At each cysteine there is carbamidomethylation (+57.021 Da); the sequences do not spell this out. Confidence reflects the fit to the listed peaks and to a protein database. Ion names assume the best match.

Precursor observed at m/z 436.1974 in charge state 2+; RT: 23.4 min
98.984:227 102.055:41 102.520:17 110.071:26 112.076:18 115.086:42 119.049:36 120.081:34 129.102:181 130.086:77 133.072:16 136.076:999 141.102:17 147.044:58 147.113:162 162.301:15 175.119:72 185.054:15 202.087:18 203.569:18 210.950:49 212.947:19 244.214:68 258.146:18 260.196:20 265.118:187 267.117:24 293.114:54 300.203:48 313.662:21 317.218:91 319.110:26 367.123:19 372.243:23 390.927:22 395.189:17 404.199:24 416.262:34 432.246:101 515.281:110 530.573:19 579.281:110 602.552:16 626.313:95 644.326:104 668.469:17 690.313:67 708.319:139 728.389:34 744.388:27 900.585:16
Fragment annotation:
m/z 147.113: y1 +K
m/z 260.196: y2 +I
m/z 317.218: y3 +G
m/z 432.246: y4 +N(deam)
m/z 579.281: y5 +M(ox)
m/z 708.319: y6 +E
m/z 293.114: b2 +YE
m/z 129.102: y1-H2O
m/z 130.086: y1-NH3
m/z 515.281: y5-CH4SO
m/z 644.326: y6-CH4SO
m/z 690.313: y6-H2O
m/z 265.118: a2
m/z 404.199: parent-CH4SO++
m/z 102.055: E immonium
m/z 136.076: Y immonium
Peptide candidates:
1. YEM(ox)N(deam)GIK | 99%
Precursor mass error: +1.1 ppm
Matched intensity: 67%
Bonds covered: 6 of 6
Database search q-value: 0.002

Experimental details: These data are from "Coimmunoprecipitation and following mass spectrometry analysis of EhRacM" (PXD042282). The sample was prepared from Entamoeba histolytica HM-1:IMSS. The sample: strain: HM-1:IMSS; material: trophozoites; genotype: empty vector (pEhEx-HA mock); treatment: DSP crosslinking; medium: BIS medium; extract: anti-HA co-immunoprecipitation eluate. Proteins were cut into peptides with trypsin. Mass spectrometer: Orbitrap Fusion Lumos.